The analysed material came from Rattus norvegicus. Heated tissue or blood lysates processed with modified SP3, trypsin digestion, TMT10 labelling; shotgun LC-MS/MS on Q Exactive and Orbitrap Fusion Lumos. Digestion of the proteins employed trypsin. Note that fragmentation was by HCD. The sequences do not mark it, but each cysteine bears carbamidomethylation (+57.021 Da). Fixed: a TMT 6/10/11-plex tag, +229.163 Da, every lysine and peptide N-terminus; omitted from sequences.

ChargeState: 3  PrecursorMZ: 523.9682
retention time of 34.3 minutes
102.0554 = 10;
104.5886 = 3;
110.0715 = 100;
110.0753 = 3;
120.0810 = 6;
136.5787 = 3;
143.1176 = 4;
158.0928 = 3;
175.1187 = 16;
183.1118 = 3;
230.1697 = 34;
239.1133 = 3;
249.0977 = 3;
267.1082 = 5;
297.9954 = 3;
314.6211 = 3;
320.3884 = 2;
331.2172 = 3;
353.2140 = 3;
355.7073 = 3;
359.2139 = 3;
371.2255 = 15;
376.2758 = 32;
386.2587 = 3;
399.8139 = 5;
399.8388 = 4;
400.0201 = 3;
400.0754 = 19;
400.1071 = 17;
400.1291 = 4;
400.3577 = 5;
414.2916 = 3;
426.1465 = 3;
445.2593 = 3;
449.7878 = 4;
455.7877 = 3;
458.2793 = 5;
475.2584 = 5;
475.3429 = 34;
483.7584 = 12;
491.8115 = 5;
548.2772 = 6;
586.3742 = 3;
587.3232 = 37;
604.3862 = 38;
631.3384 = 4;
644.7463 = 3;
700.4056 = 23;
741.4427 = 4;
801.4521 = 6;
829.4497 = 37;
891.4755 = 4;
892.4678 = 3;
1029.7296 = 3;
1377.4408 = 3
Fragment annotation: 110.0715 [H immonium] | 604.3862 [y3] | 587.3232 [b3] | 829.4497 [b5] | 475.3429 [y2] | 230.1697 [intact tag] | 376.2758 [y1] | 700.4056 [b4] | 371.2255 [y4^2+] | 483.7584 [b6^2+] | 102.0554 [E immonium] | 801.4521 [a5] | 548.2772 [b7^2+] | 267.1082 [internal EH] | 458.2793 [b2] | 741.4427 [y4] | 586.3742 [y3-H2O] | 249.0977 [internal EH-H2O] | 359.2139 [b1] | 331.2172 [a1] | 239.1133 [internal EH-CO]
Candidate: EVELEHEVK [99%]
Molecular formula: C64[13C]8H118N14[15N]2O22; Calculated mass: 1568.8816 Da; Precursor error: +0.8 ppm; Intensity explained: 72%; Backbone bonds with an ion: 8 of 8; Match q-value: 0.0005; Protein match: Rab11 family-interacting protein 4 (Rab11fip4, D3ZHE5); Protein positions: 539-547; Taxon: Rattus norvegicus; Residues whose order the peaks leave open: none